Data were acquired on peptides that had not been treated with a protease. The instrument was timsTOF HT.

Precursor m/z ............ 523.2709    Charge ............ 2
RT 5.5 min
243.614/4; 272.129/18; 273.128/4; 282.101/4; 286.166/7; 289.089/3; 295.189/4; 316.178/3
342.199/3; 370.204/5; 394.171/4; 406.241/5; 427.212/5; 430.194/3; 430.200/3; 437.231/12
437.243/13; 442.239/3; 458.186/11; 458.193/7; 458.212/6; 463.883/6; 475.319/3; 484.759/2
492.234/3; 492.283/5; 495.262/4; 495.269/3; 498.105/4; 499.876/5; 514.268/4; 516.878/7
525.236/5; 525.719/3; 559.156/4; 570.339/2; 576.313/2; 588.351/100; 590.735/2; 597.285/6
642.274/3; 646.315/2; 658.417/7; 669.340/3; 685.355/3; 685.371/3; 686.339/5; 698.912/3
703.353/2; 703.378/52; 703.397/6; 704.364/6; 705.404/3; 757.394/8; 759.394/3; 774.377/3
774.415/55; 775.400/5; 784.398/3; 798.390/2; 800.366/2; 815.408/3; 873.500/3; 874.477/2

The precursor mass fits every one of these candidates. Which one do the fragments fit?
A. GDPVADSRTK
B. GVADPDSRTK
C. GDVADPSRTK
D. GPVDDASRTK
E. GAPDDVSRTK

(C)
Matched b and y ions: 3 for A, 3 for B, 8 for C, 2 for D and 2 for E.

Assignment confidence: very strong, 99%
Annotation: 588.351 = y5 | 774.415 = y7 | 703.378 = y6 | 272.129 = b3 | 437.243 = y8(2+) | 458.186 = b5 | 757.394 = y7-NH3 | 286.166 = y5-NH3(2+) | 686.339 = y6-NH3 | 514.268 = precursor-H2O(2+) | 685.355 = y6-H2O | 873.500 = y8 | 430.194 = a5 | 642.274 = b7 | 798.390 = b8 | 570.339 = y5-H2O